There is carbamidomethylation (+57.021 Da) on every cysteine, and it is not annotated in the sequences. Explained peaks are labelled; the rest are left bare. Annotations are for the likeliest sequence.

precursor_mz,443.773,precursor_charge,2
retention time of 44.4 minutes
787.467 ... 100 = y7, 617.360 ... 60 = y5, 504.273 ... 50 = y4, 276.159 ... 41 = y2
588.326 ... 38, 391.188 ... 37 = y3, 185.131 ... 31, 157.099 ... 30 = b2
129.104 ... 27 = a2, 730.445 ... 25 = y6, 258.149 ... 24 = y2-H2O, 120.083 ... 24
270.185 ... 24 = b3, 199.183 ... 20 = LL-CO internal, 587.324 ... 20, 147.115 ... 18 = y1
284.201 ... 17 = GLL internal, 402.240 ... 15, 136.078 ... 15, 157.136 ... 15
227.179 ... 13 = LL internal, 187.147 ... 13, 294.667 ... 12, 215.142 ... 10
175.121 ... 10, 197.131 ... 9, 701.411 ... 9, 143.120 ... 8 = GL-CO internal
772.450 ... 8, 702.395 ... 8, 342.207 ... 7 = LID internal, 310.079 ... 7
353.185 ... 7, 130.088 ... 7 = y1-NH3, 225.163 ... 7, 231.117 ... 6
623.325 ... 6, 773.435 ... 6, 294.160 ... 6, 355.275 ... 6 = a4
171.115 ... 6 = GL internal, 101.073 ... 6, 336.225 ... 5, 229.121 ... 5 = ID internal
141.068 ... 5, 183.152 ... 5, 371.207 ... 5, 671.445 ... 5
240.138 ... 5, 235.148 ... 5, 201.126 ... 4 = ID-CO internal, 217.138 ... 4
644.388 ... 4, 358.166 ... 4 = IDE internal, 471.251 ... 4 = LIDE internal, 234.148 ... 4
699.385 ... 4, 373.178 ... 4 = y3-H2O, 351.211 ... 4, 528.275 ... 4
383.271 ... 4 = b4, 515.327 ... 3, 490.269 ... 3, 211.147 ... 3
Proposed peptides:
* VGLLIDEK, very high
Modified residues: none
Elemental formula: C40H71N9O13
Matched intensity: 61%
Bonds covered: 7 of 7
Order not shown by the fragments: none

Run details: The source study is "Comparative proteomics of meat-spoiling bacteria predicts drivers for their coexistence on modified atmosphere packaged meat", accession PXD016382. The sample: material: bacterial cells; medium: meat simulation medium; time: exponential growth phase. Protease used: trypsin. MS2 spectra: HCD, acquired on Q Exactive HF-X.